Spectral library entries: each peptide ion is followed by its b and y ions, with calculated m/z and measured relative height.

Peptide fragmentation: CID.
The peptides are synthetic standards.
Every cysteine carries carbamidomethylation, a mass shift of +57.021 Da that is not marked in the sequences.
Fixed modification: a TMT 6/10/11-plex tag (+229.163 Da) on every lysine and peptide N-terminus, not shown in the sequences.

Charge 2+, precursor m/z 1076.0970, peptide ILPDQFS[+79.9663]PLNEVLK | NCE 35
343.254 18% "b1"
376.276 58% "y1"
456.338 42% "b2"
489.360 27% "y2"
521.329 3% "y7 2+"
553.391 5% "b3"
588.428 18% "y3"
604.828 8% "y8 2+"
668.418 59% "b4"
678.362 4% "y9 2+"
717.471 19% "y4"
742.392 6% "y10 2+"
796.477 18% "b5"
799.905 19% "y11 2+"
831.514 25% "y5"
848.431 14% "y12 2+"
904.974 19% "y13 2+"
943.545 36% "b6"
944.598 36% "y6"
1041.651 100% "y7"
1110.543 11% "b7"
1207.596 9% "b8"
1208.649 6% "y8"
1320.680 7% "b9"
1355.717 11% "y9"
1434.723 6% "b10"
1483.776 7% "y10"
1563.766 5% "b11"
1598.803 17% "y11"
1662.834 5% "b12"
1695.856 20% "y12"
1775.918 10% "b13"
1808.940 5% "y13"

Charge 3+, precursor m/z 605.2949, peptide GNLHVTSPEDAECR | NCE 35
175.119 2% "y1"
325.632 3% "y5 2+"
326.192 100% "b4 2+"
335.150 10% "y2"
375.727 40% "b5 2+"
401.235 8% "b2"
426.250 30% "b6 2+"
438.679 20% "y7 2+"
464.192 3% "y3"
469.766 27% "b7 2+"
482.195 5% "y8 2+"
514.319 58% "b3"
518.293 2% "b8 2+"
532.719 2% "y9 2+"
535.229 19% "y4"
582.253 4% "y10 2+"
582.814 12% "b9 2+"
640.328 13% "b10 2+"
650.256 14% "y5"
651.378 38% "b4"
675.846 2% "b11 2+"
707.325 65% "y12 2+"
740.367 16% "b12 2+"
750.446 9% "b5"
764.346 36% "y13 2+"
779.299 7% "y6"
820.383 11% "b13 2+"
851.494 3% "b6"
876.352 72% "y7"
938.526 6% "b7"
963.384 29% "y8"
1064.431 49% "y9"
1163.500 7% "y10"
1164.621 6% "b9"

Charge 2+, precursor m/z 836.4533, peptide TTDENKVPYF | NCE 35
329.150 1% "y2"
331.218 3% "b1"
426.202 8% "y3"
432.266 2% "b2"
525.271 1% "y4"
547.292 34% "b3"
574.322 46% "b6 2+"
623.856 100% "b7 2+"
671.348 1% "y9 2+"
672.382 9% "b8 2+"
676.335 8% "b4"
753.914 47% "b9 2+"
790.378 4% "b5"
882.529 3% "y5"
996.572 7% "y6"
1125.614 22% "y7"
1147.636 7% "b6"
1240.641 2% "y8"
1246.704 30% "b7"
1341.689 4% "y9"

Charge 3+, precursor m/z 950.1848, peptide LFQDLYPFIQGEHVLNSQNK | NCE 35
343.254 7% "b1"
376.276 12% "y1"
490.323 16% "b2"
584.835 16% "y8 2+"
618.381 19% "b3"
649.357 2% "y9 2+"
677.867 11% "y10 2+"
705.409 31% "y4"
733.408 53% "b4"
741.897 3% "y11 2+"
798.439 7% "y12 2+"
819.452 53% "y5"
846.492 30% "b5"
871.973 4% "y13 2+"
909.475 80% "b13 2+"
920.499 45% "y14 2+"
932.536 100% "y6"
959.009 36% "b14 2+"
1002.031 10% "y15 2+"
1009.556 89% "b6"
1015.551 43% "b15 2+"
1031.605 35% "y7"
1058.573 25% "y16 2+"
1072.573 29% "b16 2+"
1106.608 6% "b7"
1116.089 10% "y17 2+"
1168.664 17% "y8"
1180.118 9% "y18 2+"
1237.139 4% "b19 2+"
1253.677 27% "b8"
1297.706 5% "y9"
1354.728 13% "y10"
1366.761 17% "b9"
1482.786 5% "y11"
1494.819 12% "b10"
1551.841 2% "b11"
1595.870 1% "y12"
1680.883 18% "b12"
1742.939 4% "y13"
1839.991 3% "y14"

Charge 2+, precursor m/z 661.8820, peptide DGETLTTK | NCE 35
345.197 59% "b1"
346.231 8% "y4 2+"
376.276 90% "y1"
402.219 28% "b2"
477.323 49% "y2"
489.787 10% "y7 2+"
531.261 74% "b3"
578.371 54% "y3"
632.309 62% "b4"
691.455 46% "y4"
745.393 36% "b5"
792.503 100% "y5"
846.441 54% "b6"
921.545 10% "y6"
947.488 36% "b7"
978.567 77% "y7"

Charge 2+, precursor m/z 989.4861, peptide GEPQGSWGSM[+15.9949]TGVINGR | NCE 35
416.234 100% "b2"
615.357 25% "y6"
641.346 25% "b4"
785.399 25% "b6"
971.478 50% "b7"
1562.738 50% "y15"